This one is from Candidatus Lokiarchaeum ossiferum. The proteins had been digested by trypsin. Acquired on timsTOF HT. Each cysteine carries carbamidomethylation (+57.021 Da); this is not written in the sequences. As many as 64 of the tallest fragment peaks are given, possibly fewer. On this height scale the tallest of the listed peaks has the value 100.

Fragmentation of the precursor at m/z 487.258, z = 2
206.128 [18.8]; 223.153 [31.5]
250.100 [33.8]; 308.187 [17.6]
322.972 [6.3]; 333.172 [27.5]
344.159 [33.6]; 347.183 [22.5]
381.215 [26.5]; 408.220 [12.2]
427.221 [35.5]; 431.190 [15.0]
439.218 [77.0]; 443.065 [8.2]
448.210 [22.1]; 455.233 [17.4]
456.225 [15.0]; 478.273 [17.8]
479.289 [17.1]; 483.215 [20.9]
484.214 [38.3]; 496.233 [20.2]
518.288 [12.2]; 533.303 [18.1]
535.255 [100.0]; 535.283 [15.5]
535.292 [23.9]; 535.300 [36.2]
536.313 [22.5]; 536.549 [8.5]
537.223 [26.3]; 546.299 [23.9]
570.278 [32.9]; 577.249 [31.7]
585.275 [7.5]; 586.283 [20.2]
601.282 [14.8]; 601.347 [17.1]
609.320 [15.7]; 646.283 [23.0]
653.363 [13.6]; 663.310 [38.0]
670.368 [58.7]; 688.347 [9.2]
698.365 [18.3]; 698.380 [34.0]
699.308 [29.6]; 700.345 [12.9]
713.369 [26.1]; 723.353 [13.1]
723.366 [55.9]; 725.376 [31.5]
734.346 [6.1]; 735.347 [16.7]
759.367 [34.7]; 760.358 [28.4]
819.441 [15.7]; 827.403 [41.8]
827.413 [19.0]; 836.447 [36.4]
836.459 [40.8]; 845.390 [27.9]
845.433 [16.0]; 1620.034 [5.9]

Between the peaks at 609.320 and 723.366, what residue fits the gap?
The distance between the peaks is 114.046, which fits the residue mass of asparagine (N), 114.043.

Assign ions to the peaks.
223.153,a2
347.183,b3-H2O
439.218,y3
478.273,b4
496.233,y4
535.300,b5
609.320,y5
670.368,a6
698.365,b6
723.366,y6
819.441,y7-NH3
827.403,b7
836.447,y7

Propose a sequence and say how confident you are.
HLNLGYEK
Certainty: firm, 99%